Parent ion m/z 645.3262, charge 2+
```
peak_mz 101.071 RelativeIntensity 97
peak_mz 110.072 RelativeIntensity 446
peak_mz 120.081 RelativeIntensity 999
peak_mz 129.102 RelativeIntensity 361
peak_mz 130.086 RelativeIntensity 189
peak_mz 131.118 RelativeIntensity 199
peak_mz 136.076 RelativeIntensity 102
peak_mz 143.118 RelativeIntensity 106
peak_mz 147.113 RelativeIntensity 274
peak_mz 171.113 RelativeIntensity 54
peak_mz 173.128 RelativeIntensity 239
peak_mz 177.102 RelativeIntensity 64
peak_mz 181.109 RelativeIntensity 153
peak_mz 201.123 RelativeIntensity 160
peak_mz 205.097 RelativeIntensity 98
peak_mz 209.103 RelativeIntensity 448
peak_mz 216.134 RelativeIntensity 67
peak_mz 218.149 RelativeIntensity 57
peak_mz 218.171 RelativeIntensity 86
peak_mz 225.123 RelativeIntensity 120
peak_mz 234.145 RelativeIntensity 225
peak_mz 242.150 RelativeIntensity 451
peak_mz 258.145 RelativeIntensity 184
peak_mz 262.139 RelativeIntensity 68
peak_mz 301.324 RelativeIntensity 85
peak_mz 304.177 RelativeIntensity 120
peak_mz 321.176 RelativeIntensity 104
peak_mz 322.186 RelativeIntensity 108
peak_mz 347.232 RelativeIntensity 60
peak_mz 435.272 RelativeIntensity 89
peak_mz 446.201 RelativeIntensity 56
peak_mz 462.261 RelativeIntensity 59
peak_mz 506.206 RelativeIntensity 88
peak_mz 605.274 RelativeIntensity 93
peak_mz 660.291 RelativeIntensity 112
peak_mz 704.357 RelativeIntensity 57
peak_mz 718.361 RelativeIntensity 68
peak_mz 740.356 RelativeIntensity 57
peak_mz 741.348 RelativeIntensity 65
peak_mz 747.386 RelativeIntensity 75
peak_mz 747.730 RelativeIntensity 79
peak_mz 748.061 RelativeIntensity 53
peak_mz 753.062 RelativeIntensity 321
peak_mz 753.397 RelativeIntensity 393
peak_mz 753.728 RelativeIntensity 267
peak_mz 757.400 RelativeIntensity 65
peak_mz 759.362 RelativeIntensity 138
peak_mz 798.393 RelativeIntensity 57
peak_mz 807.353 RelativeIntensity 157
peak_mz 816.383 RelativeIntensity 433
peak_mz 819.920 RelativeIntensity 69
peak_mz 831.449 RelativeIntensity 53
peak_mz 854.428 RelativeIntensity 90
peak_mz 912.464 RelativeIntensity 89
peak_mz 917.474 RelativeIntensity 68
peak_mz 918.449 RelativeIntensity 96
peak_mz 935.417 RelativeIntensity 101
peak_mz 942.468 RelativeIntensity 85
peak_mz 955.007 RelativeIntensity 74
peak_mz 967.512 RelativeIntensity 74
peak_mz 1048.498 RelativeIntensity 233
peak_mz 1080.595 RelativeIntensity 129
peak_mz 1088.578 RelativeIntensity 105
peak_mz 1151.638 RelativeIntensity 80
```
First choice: LQIQCVVEDDK (0.99)
Mods: none | Molecular formula: C54H92N14O20S | Calculated monoisotopic mass: 1288.6333 Da | Precursor mass error: +3.5 ppm | Matched intensity: 23% | Bond coverage: 7 of 10 | Measured neutral mass: 1288.638 Da | Order not shown by the fragments: L1-Q2, C5-V6, E8-D9
Peak labels:
```
peak_mz 101.071 RelativeIntensity 97 id imm(Q)
peak_mz 110.072 RelativeIntensity 446 id ?
peak_mz 120.081 RelativeIntensity 999 id ?
peak_mz 129.102 RelativeIntensity 361 id y1-H2O
peak_mz 130.086 RelativeIntensity 189 id y1-NH3
peak_mz 131.118 RelativeIntensity 199 id ?
peak_mz 136.076 RelativeIntensity 102 id ?
peak_mz 143.118 RelativeIntensity 106 id ?
peak_mz 147.113 RelativeIntensity 274 id y1
peak_mz 171.113 RelativeIntensity 54 id ?
peak_mz 173.128 RelativeIntensity 239 id ?
peak_mz 177.102 RelativeIntensity 64 id ?
peak_mz 181.109 RelativeIntensity 153 id ?
peak_mz 201.123 RelativeIntensity 160 id ?
peak_mz 205.097 RelativeIntensity 98 id ?
peak_mz 209.103 RelativeIntensity 448 id ?
peak_mz 216.134 RelativeIntensity 67 id ?
peak_mz 218.149 RelativeIntensity 57 id ?
peak_mz 218.171 RelativeIntensity 86 id ?
peak_mz 225.123 RelativeIntensity 120 id b2-NH3
peak_mz 234.145 RelativeIntensity 225 id ?
peak_mz 242.150 RelativeIntensity 451 id b2
peak_mz 258.145 RelativeIntensity 184 id ?
peak_mz 262.139 RelativeIntensity 68 id y2
peak_mz 301.324 RelativeIntensity 85 id ?
peak_mz 304.177 RelativeIntensity 120 id ?
peak_mz 321.176 RelativeIntensity 104 id ?
peak_mz 322.186 RelativeIntensity 108 id ?
peak_mz 347.232 RelativeIntensity 60 id ?
peak_mz 435.272 RelativeIntensity 89 id ?
peak_mz 446.201 RelativeIntensity 56 id ?
peak_mz 462.261 RelativeIntensity 59 id ?
peak_mz 506.206 RelativeIntensity 88 id y4
peak_mz 605.274 RelativeIntensity 93 id y5
peak_mz 660.291 RelativeIntensity 112 id ?
peak_mz 704.357 RelativeIntensity 57 id ?
peak_mz 718.361 RelativeIntensity 68 id ?
peak_mz 740.356 RelativeIntensity 57 id ?
peak_mz 741.348 RelativeIntensity 65 id ?
peak_mz 747.386 RelativeIntensity 75 id ?
peak_mz 747.730 RelativeIntensity 79 id ?
peak_mz 748.061 RelativeIntensity 53 id ?
peak_mz 753.062 RelativeIntensity 321 id ?
peak_mz 753.397 RelativeIntensity 393 id ?
peak_mz 753.728 RelativeIntensity 267 id ?
peak_mz 757.400 RelativeIntensity 65 id ?
peak_mz 759.362 RelativeIntensity 138 id ?
peak_mz 798.393 RelativeIntensity 57 id ?
peak_mz 807.353 RelativeIntensity 157 id y7
peak_mz 816.383 RelativeIntensity 433 id ?
peak_mz 819.920 RelativeIntensity 69 id ?
peak_mz 831.449 RelativeIntensity 53 id ?
peak_mz 854.428 RelativeIntensity 90 id ?
peak_mz 912.464 RelativeIntensity 89 id ?
peak_mz 917.474 RelativeIntensity 68 id ?
peak_mz 918.449 RelativeIntensity 96 id ?
peak_mz 935.417 RelativeIntensity 101 id y8
peak_mz 942.468 RelativeIntensity 85 id ?
peak_mz 955.007 RelativeIntensity 74 id ?
peak_mz 967.512 RelativeIntensity 74 id ?
peak_mz 1048.498 RelativeIntensity 233 id y9
peak_mz 1080.595 RelativeIntensity 129 id ?
peak_mz 1088.578 RelativeIntensity 105 id ?
peak_mz 1151.638 RelativeIntensity 80 id ?
```

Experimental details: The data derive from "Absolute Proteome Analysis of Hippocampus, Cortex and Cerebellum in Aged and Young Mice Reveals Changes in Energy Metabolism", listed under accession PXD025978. Origin (species): Mus musculus. Sample details: strain: C57BL/10J; extract: SDS lysate, MED FASP LysC and trypsin digest. Cleavage enzyme: trypsin. These are HCD spectra acquired on Q Exactive HF.